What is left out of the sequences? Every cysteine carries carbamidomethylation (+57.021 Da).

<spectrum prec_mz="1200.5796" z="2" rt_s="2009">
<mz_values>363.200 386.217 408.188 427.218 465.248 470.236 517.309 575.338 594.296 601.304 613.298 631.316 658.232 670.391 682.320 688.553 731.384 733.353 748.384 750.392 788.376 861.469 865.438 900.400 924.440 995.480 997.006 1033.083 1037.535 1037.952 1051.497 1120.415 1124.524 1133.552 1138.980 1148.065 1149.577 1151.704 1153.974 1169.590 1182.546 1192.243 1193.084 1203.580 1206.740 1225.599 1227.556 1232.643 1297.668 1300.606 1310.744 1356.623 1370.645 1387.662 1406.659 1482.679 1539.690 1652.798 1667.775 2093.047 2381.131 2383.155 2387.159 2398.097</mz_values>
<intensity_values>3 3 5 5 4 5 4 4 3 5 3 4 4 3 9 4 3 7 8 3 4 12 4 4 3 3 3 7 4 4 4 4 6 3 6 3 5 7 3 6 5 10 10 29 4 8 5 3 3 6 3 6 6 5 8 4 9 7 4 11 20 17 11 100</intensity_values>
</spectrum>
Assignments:
363.200 → y3 +STR
682.320 → y6 +SMT
924.440 → y8 +EI
995.480 → y9 +A
1124.524 → y10 +E
613.298 → y11²⁺ +T
1482.679 → y14 +EGA
1539.690 → y15 +G
1652.798 → y16 +L
748.384 → b7
861.469 → b8 +L
631.316 → b6-H2O
1387.662 → b14-H2O
Match: M[+15.9949]TVSTLVLGEGATEAEISMTSTR
Confidence: 90%
Runners-up: none found
PTMs: oxidation on M1; Elemental formula: C98H170N26O39S2; Backbone bonds with an ion: 9 of 22; From protein: Protein AMBP (AMBP, P02760); Protein's organism: Homo sapiens; Measured neutral mass: 2399.145 Da

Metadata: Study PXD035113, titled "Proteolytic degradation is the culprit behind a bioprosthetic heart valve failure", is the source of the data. The analysed material came from Homo sapiens. Enzymatic digestion was performed using trypsin. The data come from maXis.